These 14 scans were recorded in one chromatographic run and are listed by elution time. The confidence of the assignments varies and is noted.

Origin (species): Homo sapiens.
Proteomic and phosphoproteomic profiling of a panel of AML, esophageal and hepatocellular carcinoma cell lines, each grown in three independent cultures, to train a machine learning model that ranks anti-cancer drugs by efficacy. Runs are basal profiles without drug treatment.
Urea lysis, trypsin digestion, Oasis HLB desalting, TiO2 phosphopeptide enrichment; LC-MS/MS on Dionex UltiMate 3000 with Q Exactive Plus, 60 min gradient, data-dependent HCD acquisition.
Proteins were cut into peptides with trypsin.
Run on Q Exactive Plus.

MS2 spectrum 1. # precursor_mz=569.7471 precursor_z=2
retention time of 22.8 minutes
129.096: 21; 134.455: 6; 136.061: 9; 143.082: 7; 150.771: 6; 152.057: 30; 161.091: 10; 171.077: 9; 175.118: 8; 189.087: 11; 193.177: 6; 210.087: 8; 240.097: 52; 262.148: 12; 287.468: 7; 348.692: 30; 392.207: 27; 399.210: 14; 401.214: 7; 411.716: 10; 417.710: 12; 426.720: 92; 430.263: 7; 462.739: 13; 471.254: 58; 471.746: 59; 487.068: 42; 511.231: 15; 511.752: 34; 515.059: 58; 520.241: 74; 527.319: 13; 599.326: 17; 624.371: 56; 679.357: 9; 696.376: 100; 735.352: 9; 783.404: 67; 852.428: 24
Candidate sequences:
1. STS(ph)SPSLHSR (98%)
Elemental formula: C42H72N15O20P | Calculated monoisotopic mass: 1137.4816 Da | Precursor error: -1.7 ppm | Stretches of unproven order: S1-T2, S6-L7
Fragment annotation:
| m/z | ion |
|---|---|
| 175.12 | y1 |
| 262.15 | y2 |
| 399.21 | y3 |
| 599.33 | y5 |
| 696.38 | y6 |
| 348.69 | y6++ |
| 783.40 | y7 |
| 392.21 | y7++ |
| 189.09 | b2 |
| 679.36 | y6-NH3 |
| 852.43 | y8-H3PO4 |
| 426.72 | y8-H3PO4++ |
| 171.08 | b2-H2O |
| 161.09 | a2 |

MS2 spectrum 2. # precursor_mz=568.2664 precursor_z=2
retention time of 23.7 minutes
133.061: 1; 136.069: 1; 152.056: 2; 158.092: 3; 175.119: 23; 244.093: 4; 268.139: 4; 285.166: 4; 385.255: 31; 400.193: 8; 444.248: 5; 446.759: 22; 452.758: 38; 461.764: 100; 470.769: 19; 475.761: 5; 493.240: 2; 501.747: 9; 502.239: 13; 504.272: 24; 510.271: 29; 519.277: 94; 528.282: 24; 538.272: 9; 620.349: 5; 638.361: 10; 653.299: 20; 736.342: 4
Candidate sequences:
1. DQRPSS(ph)PIR (85%)
2. DQRPS(ph)SPIR (10%)
The doubt is over which residue is modified.
Elemental formula: C43H75N16O18P | Calculated monoisotopic mass: 1134.5183 Da | Precursor error: -0.0 ppm | Stretches of unproven order: D1-Q2, P4-S6, P7-I8
Fragment annotation, taking the likeliest candidate:
| m/z | ion |
|---|---|
| 175.12 | y1 |
| 385.26 | y3 |
| 736.34 | y6 |
| 244.09 | b2 |
| 400.19 | b3 |
| 158.09 | y1-NH3 |
| 638.36 | y6-H3PO4 |
| 461.76 | y8-H3PO4++ |
| 501.75 | y8-H2O++ |
| 502.24 | y8-NH3++ |
| 653.30 | b6-H3PO4 |
| 519.28 | parent-H3PO4++ |
| 285.17 | int. QR |

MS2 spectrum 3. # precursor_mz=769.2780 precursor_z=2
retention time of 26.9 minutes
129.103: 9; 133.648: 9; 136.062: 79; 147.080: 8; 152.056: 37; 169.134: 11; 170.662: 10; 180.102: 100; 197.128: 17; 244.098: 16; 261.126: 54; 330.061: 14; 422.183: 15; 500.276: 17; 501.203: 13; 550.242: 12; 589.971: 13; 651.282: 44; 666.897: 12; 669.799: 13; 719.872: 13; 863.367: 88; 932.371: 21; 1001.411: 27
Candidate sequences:
1. IM(ox)SC(cam)S(ph)PDTQC(cam)SR (80%)
2. IM(ox)S(ph)C(cam)SPDTQC(cam)SR (20%)
The doubt is over which residue is modified.
Fragment annotation, taking the likeliest candidate:
| m/z | ion |
|---|---|
| 422.18 | y3 |
| 550.24 | y4 |
| 651.28 | y5 |
| 863.37 | y7 |
| 261.13 | b2 |
| 932.37 | y8-H3PO4 |
| 197.13 | b2-CH4SO |

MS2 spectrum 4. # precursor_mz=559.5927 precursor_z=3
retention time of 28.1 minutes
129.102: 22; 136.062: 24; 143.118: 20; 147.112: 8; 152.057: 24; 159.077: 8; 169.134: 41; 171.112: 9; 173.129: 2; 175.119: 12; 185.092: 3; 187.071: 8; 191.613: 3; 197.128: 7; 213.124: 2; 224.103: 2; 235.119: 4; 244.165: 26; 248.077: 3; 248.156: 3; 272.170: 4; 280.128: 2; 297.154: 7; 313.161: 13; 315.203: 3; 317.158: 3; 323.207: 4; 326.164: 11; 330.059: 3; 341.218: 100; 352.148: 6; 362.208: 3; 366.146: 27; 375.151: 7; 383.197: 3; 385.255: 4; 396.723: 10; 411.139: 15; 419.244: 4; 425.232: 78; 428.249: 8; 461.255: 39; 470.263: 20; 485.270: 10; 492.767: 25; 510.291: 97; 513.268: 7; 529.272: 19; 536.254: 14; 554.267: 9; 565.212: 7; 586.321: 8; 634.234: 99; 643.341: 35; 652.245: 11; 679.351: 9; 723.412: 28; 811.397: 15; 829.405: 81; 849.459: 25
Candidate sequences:
1. SRS(ph)PGSPVGEGTGSPPK (90%)
2. S(ph)RSPGSPVGEGTGSPPK (10%)
The doubt is over which residue is modified.
Elemental formula: C66H110N21O28P | Calculated monoisotopic mass: 1675.7567 Da | Precursor error: -0.2 ppm | Stretches of unproven order: S1-S3, P4-G5, G9-E10
Fragment annotation, taking the likeliest candidate:
| m/z | ion |
|---|---|
| 147.11 | y1 |
| 244.17 | y2 |
| 341.22 | y3 |
| 171.11 | y3++ |
| 428.25 | y4 |
| 485.27 | y5 |
| 586.32 | y6 |
| 643.34 | y7 |
| 829.41 | y9 |
| 513.27 | y11++ |
| 411.14 | b3 |
| 565.21 | b5 |
| 652.25 | b6 |
| 375.15 | b7++ |
| 129.10 | y1-H2O |
| 323.21 | y3-H2O |
| 811.40 | y9-H2O |
| 313.16 | b3-H3PO4 |
| 554.27 | b6-H3PO4 |
| 634.23 | b6-H2O |
| 326.16 | b7-H3PO4++ |
| 366.15 | b7-H2O++ |
| 159.08 | int. GT |
| 169.13 | int. PV-CO |
| 185.09 | int. SP |
| 187.07 | int. GE |
| 197.13 | int. PV |

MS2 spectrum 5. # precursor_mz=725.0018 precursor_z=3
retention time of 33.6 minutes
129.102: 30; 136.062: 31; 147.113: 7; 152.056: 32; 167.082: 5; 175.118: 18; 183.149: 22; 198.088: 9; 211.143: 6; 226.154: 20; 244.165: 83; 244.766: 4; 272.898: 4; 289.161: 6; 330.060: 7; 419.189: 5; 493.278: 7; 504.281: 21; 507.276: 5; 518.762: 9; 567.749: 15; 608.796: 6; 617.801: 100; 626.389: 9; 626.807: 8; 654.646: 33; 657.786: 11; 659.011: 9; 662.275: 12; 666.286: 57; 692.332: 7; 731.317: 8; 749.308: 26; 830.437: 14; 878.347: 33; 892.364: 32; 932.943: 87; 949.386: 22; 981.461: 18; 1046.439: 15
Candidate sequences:
1. LPPRQPTVAS(ph)PAESDEENR (85%)
2. LPPRQPT(ph)VASPAESDEENR (15%)
The doubt is over which residue is modified.
Elemental formula: C87H142N27O36P | Calculated monoisotopic mass: 2171.9848 Da | Precursor error: -0.6 ppm | Stretches of unproven order: L1-P2, P3-S10, D15-E17
Fragment annotation, taking the likeliest candidate:
| m/z | ion |
|---|---|
| 175.12 | y1 |
| 289.16 | y2 |
| 662.28 | y5 |
| 749.31 | y6 |
| 878.35 | y7 |
| 949.39 | y8 |
| 1046.44 | y9 |
| 211.14 | b2 |
| 932.94 | y17-H3PO4++ |
| 981.46 | y18-H3PO4++ |
| 183.15 | a2 |

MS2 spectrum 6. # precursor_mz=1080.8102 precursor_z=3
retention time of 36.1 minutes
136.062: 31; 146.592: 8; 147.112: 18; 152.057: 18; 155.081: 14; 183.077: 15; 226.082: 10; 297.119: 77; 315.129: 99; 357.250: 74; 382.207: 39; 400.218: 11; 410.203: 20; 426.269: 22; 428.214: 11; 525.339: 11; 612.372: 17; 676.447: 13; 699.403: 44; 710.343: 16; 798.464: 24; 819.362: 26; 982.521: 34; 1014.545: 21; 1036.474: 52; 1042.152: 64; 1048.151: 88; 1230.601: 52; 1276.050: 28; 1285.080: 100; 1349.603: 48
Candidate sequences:
1. EANLQQNEEKNHSDSSTSESEVSSVS(ph)PLK (90%)
Elemental formula: C127H207N38O59P | Calculated monoisotopic mass: 3239.4103 Da | Precursor error: -0.5 ppm | Stretches of unproven order: E1-N3, Q5-D14, S15-S23, S24-S26, P27-L28
Fragment annotation:
| m/z | ion |
|---|---|
| 147.11 | y1 |
| 357.25 | y3 |
| 710.34 | y6 |
| 315.13 | b3 |
| 428.21 | b4 |
| 819.36 | b14++ |
| 426.27 | y4-H3PO4 |
| 525.34 | y5-H3PO4 |
| 612.37 | y6-H3PO4 |
| 699.40 | y7-H3PO4 |
| 798.46 | y8-H3PO4 |
| 1014.55 | y10-H3PO4 |
| 183.08 | b2-H2O |
| 297.12 | b3-H2O |
| 410.20 | b4-H2O |
| 400.22 | a4 |
| 1048.15 | parent-H3PO4+++ |

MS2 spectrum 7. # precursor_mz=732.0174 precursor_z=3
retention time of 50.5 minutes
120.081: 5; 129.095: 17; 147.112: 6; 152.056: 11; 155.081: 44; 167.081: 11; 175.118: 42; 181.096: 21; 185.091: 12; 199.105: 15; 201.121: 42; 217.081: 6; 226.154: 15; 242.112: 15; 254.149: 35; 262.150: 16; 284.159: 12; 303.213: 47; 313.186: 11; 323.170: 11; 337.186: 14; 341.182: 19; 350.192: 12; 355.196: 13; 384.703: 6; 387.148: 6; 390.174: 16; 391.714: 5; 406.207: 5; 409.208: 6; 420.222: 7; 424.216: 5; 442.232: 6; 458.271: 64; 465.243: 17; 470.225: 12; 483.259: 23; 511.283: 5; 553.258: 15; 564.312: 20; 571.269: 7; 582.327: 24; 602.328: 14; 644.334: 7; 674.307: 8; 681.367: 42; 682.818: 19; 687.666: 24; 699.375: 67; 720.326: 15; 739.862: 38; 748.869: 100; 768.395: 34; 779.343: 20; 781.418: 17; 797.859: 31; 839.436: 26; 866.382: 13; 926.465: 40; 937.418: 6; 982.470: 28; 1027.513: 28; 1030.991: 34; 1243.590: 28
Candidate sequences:
1. GAASTLVPGVSETSAS(ph)PGSPSVR (70%)
2. GAASTLVPGVSETSASPGS(ph)PSVR (15%)
The doubt is over which residue is modified.
Fragment annotation, taking the likeliest candidate:
| m/z | ion |
|---|---|
| 175.12 | y1 |
| 458.27 | y4 |
| 602.33 | y6 |
| 699.38 | y7 |
| 350.19 | y7++ |
| 866.38 | y8 |
| 937.42 | y9 |
| 797.86 | y16++ |
| 681.37 | y7-H2O |
| 341.18 | y7-H2O++ |
| 768.40 | y8-H3PO4 |
| 384.70 | y8-H3PO4++ |
| 839.44 | y9-H3PO4 |
| 420.22 | y9-H3PO4++ |
| 926.47 | y10-H3PO4 |
| 1027.51 | y11-H3PO4 |
| 1243.59 | y13-H3PO4 |
| 748.87 | y16-H3PO4++ |
| 483.26 | b6-H2O |
| 582.33 | b7-H2O |
| 155.08 | int. PG |
| 167.08 | int. SP-H2O |
| 185.09 | int. SP |
| 217.08 | int. SE |
| 242.11 | int. PGS |
| 254.15 | int. VPG |
| 284.16 | int. PSV |
| 470.23 | int. PGVSE |
| 571.27 | int. PGVSET |

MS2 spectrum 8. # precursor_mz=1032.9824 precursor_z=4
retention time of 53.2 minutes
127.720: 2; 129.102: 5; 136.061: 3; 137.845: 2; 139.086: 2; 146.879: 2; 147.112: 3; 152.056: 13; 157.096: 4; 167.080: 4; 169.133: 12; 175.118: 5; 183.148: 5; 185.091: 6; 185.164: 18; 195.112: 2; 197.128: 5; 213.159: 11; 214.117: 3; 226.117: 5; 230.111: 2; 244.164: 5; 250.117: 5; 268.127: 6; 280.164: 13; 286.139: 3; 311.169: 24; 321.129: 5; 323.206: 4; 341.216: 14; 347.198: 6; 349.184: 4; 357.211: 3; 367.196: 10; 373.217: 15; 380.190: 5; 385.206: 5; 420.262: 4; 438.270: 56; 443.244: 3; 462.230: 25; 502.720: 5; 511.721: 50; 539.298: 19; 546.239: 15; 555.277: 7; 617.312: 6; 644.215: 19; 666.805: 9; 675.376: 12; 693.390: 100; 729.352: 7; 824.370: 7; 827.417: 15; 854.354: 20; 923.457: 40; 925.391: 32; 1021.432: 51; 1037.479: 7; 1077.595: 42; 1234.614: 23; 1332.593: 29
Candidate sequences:
1. VLPSISLS(ph)PGPQPPKS(ph)PGPHSEEEDEAEPSTVPGTPPPK (20%)
2. VLPS(ph)ISLSPGPQPPKS(ph)PGPHSEEEDEAEPSTVPGTPPPK (10%)
3. VLPSIS(ph)LSPGPQPPKS(ph)PGPHSEEEDEAEPSTVPGTPPPK (10%)
4. VLPS(ph)ISLS(ph)PGPQPPKSPGPHSEEEDEAEPSTVPGTPPPK (5%)
The doubt is over which residue is modified.
Fragment annotation, taking the likeliest candidate:
| m/z | ion |
|---|---|
| 147.11 | y1 |
| 244.16 | y2 |
| 341.22 | y3 |
| 438.27 | y4 |
| 693.39 | y7 |
| 347.20 | y7++ |
| 1077.60 | y11 |
| 539.30 | y11++ |
| 213.16 | b2 |
| 129.10 | y1-H2O |
| 323.21 | y3-H2O |
| 420.26 | y4-H2O |
| 675.38 | y7-H2O |
| 185.16 | a2 |
| 268.13 | int. PST-H2O |
| 286.14 | int. PST |
| 380.19 | int. PGPQ |
| 385.21 | int. PSIS |

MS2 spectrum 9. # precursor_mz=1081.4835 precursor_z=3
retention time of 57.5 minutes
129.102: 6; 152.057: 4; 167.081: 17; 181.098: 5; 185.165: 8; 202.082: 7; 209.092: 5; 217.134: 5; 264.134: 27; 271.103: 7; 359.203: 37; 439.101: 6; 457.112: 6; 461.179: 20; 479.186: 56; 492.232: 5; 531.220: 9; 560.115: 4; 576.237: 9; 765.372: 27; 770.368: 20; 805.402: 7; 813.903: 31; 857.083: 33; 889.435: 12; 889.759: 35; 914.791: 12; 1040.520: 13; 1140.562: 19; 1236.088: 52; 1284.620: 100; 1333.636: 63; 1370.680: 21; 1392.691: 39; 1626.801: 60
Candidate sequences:
1. (pyro)-QPSNS(ph)PPPMSSAMIQPHGAASSSQFQGLPSR (40%)
2. (pyro)-QPS(ph)NSPPPMSSAMIQPHGAASSSQFQGLPSR (15%)
The doubt is over which residue is modified.
Fragment annotation, taking the likeliest candidate:
| m/z | ion |
|---|---|
| 359.20 | y3 |
| 1392.69 | y14 |
| 765.37 | y15++ |
| 1626.80 | y16 |
| 813.90 | y16++ |
| 1333.64 | y26++ |
| 209.09 | b2 |
| 805.40 | y16-NH3++ |
| 479.19 | b5-H3PO4 |
| 576.24 | b6-H3PO4 |
| 181.10 | a2 |
| 202.08 | int. SN |

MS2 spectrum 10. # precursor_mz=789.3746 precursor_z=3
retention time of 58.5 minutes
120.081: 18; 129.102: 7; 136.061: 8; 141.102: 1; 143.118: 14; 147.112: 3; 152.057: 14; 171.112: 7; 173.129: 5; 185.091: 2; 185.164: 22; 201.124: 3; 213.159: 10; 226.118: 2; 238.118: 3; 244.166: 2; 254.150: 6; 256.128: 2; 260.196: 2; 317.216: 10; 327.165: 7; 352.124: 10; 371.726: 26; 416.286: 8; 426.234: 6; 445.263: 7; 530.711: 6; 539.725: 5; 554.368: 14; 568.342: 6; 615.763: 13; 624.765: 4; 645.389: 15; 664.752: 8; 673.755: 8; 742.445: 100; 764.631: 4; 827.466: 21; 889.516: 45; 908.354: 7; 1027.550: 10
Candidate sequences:
1. AVT(ph)PENHESMTSIFPSAAVGLK (80%)
2. AVTPENHES(ph)MTSIFPSAAVGLK (10%)
The doubt is over which residue is modified.
Fragment annotation, taking the likeliest candidate:
| m/z | ion |
|---|---|
| 147.11 | y1 |
| 260.20 | y2 |
| 317.22 | y3 |
| 416.29 | y4 |
| 244.17 | y5++ |
| 645.39 | y7 |
| 742.45 | y8 |
| 371.73 | y8++ |
| 889.52 | y9 |
| 445.26 | y9++ |
| 171.11 | b2 |
| 352.12 | b3 |
| 129.10 | y1-H2O |
| 254.15 | b3-H3PO4 |
| 539.73 | b10-H3PO4++ |
| 673.76 | b12-H2O++ |
| 143.12 | a2 |
| 173.13 | int. SI-CO |
| 185.09 | int. PS |
| 201.12 | int. SI |
| 238.12 | int. PSA-H2O |
| 256.13 | int. PSA |
| 327.17 | int. PSAA |
| 426.23 | int. PSAAV |
| 120.08 | Imm-F |

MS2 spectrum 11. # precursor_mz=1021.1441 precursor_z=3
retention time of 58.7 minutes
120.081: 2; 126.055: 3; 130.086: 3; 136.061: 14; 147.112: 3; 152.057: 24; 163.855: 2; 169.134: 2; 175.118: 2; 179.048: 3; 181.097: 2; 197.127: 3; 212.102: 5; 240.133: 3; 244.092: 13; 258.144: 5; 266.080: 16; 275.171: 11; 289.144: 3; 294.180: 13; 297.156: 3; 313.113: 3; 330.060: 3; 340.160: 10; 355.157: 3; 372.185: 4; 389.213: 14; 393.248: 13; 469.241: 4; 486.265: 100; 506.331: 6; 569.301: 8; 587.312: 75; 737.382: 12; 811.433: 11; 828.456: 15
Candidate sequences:
1. ENTPPVVISADQMVNEDS(ph)QVQITPNQK (50%)
2. ENTPPVVIS(ph)ADQMVNEDSQVQITPNQK (25%)
3. ENT(ph)PPVVISADQMVNEDSQVQITPNQK (15%)
The doubt is over which residue is modified.
Fragment annotation, taking the likeliest candidate:
| m/z | ion |
|---|---|
| 147.11 | y1 |
| 275.17 | y2 |
| 389.21 | y3 |
| 486.27 | y4 |
| 587.31 | y5 |
| 828.46 | y7 |
| 244.09 | b2 |
| 737.38 | b7 |
| 130.09 | y1-NH3 |
| 258.14 | y2-NH3 |
| 372.19 | y3-NH3 |
| 469.24 | y4-NH3 |
| 569.30 | y5-H2O |
| 811.43 | y7-NH3 |
| 169.13 | int. PV-CO |
| 197.13 | int. PV |
| 212.10 | int. PN |
| 294.18 | int. PPV |
| 340.16 | int. PNQ |
| 393.25 | int. PPVV |
| 506.33 | int. PPVVI |

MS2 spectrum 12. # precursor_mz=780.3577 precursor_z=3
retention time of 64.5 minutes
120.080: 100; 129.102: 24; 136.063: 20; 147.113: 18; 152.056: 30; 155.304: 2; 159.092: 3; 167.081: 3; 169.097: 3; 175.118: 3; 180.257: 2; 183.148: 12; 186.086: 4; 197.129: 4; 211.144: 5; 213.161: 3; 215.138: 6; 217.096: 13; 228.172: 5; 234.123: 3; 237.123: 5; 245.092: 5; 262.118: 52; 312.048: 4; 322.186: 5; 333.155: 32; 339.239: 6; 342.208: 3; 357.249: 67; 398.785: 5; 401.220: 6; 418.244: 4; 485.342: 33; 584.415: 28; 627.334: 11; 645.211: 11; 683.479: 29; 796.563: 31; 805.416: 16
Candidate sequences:
1. FNAIS(ph)S(ph)EDFDQELVVKPIK (90%)
Elemental formula: C99H157N23O38P2 | Calculated monoisotopic mass: 2338.0535 Da | Precursor error: -1.0 ppm | Stretches of unproven order: F1-N2, I4-E12, P17-I18
Fragment annotation:
| m/z | ion |
|---|---|
| 147.11 | y1 |
| 357.25 | y3 |
| 485.34 | y4 |
| 584.42 | y5 |
| 683.48 | y6 |
| 796.56 | y7 |
| 398.79 | y7++ |
| 262.12 | b2 |
| 333.16 | b3 |
| 129.10 | y1-H2O |
| 339.24 | y3-H2O |
| 245.09 | b2-NH3 |
| 234.12 | a2 |
| 183.15 | int. PI-CO |
| 186.09 | int. NA |
| 211.14 | int. PI |
| 213.16 | int. LV |
| 228.17 | int. VK |
| 120.08 | Imm-F |

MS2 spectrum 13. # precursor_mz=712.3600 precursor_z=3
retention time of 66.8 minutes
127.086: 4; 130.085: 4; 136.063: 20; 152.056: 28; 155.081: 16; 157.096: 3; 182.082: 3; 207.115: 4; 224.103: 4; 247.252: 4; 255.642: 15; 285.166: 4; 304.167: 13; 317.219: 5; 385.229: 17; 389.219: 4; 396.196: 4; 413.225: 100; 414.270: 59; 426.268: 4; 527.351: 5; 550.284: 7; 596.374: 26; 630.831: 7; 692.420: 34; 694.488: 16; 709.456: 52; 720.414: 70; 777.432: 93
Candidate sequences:
1. RQQPPLGPSS(ph)SLLS(ph)LPGLK (40%)
2. RQQPPLGPS(ph)SSLLS(ph)LPGLK (35%)
3. RQQPPLGPSSS(ph)LLS(ph)LPGLK (25%)
The doubt is over which residue is modified.
Fragment annotation, taking the likeliest candidate:
| m/z | ion |
|---|---|
| 317.22 | y3 |
| 414.27 | y4 |
| 527.35 | y5 |
| 285.17 | b2 |
| 413.23 | b3 |
| 207.12 | b3++ |
| 255.64 | b4++ |
| 304.17 | b5++ |
| 720.41 | b6 |
| 777.43 | b7 |
| 389.22 | b7++ |
| 130.09 | y1-NH3 |
| 596.37 | y6-H3PO4 |
| 709.46 | y7-H3PO4 |
| 630.83 | y12-H3PO4++ |
| 396.20 | b3-NH3 |
| 385.23 | a3 |
| 692.42 | a6 |
| 127.09 | int. GP-CO |
| 155.08 | int. GP |

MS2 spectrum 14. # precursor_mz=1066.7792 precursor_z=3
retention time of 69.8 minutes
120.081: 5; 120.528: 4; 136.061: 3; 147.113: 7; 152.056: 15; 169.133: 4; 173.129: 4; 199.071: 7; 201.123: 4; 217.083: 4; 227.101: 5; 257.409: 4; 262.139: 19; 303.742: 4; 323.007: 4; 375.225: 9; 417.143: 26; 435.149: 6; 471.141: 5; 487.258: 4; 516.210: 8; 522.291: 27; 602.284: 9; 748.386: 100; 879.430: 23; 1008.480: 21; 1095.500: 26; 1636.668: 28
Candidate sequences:
1. DSMTVSEVTASISS(ph)PSEEDASEMPEFLDK (35%)
2. DSMTVSEVTAS(ph)ISSPSEEDASEMPEFLDK (10%)
3. DSMTVS(ph)EVTASISSPSEEDASEMPEFLDK (10%)
4. DSMTVSEVTASIS(ph)SPSEEDASEMPEFLDK (10%)
The doubt is over which residue is modified.
Fragment annotation, taking the likeliest candidate:
| m/z | ion |
|---|---|
| 147.11 | y1 |
| 262.14 | y2 |
| 375.23 | y3 |
| 522.29 | y4 |
| 748.39 | y6 |
| 879.43 | y7 |
| 1008.48 | y8 |
| 1095.50 | y9 |
| 435.15 | b4 |
| 417.14 | b4-H2O |
| 516.21 | b5-H2O |
| 173.13 | int. TV-CO |
| 199.07 | int. SE-H2O |
| 201.12 | int. TV |
| 217.08 | int. SE |
| 227.10 | int. PE |
| 487.26 | int. PEFL |
| 602.28 | int. PEFLD |
| 120.08 | Imm-F |